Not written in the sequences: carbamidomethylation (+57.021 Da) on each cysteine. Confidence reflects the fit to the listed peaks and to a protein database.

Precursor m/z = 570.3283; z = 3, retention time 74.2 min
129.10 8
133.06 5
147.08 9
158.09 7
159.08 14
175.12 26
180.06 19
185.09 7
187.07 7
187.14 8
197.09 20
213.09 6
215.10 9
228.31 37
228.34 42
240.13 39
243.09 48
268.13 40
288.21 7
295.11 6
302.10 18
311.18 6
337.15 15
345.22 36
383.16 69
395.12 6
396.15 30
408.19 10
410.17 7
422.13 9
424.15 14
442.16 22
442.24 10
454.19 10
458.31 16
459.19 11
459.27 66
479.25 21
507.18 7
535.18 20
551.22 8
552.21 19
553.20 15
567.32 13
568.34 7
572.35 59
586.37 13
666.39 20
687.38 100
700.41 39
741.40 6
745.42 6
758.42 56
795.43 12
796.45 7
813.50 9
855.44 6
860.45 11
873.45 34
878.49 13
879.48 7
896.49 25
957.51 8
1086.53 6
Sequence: LRPEAVETLNQLVAR, probability 99%
Theoretical neutral mass: 1707.9632 Da
Error: -0.1 ppm
Share of listed intensity explained: 20%
Protein: Outer membrane protein class 4 (rmpM, A0AAX2J3D6)
Organism: Kingella kingae
Precursor neutral mass: 1707.963 Da
Order taken from the database: L1-A5, V13-A14
Fragment matches:
m/z 158.09: y1-17
m/z 175.12: y1
m/z 240.13: b4-17(2+)
m/z 345.22: y3
m/z 458.31: y4
m/z 567.32: b5
m/z 586.37: y5
m/z 666.39: b6
m/z 700.41: y6
m/z 795.43: b7
m/z 813.50: y7
m/z 896.49: b8

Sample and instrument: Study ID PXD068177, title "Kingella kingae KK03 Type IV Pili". Sample from Kingella kingae PYKK081. Pili sheared from plate-grown bacteria, ultracentrifuged and ammonium sulfate precipitated; PreOmics iST in-solution LysC/trypsin digestion; nano UPLC on Orbitrap Exploris 480, data-dependent acquisition; MaxQuant search. Conditions of this sample: strain: KK03; genotype: wild type; material: purified type IV pili; medium: chocolate agar. Digested with trypsin. Instrument for these spectra: Orbitrap Exploris 480.